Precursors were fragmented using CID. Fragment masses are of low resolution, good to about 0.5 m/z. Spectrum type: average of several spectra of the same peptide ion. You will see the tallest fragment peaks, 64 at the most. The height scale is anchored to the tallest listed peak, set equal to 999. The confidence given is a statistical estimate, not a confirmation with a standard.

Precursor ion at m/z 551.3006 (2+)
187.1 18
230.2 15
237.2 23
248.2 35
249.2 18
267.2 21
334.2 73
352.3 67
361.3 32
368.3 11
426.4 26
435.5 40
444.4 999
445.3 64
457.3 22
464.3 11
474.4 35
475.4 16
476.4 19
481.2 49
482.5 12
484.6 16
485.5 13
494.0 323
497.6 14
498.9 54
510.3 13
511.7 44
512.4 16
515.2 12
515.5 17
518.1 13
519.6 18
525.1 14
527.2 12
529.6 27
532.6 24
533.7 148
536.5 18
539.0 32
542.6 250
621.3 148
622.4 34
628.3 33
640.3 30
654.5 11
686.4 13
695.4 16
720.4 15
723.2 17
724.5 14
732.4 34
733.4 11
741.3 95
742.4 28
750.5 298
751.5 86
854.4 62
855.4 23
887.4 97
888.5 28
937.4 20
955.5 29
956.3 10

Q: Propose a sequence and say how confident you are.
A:
1. DVHEFLLTK, almost certain

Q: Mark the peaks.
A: y2 248.2; y3 361.3; y4 474.4; y5 621.3; y6 750.5; y7 887.4; y7(2+) 444.4; y8(2+) 494.0; b3 352.3; b4 481.2; b5 628.3; b6 741.3; b7 854.4; b8 955.5; y4-17 457.3; y6-18 732.4; b3-18 334.2; parent-18(2+) 542.6; y5+i 622.4; b6+i 742.4; y6+i 751.5; b7+i 855.4; y7+i 888.5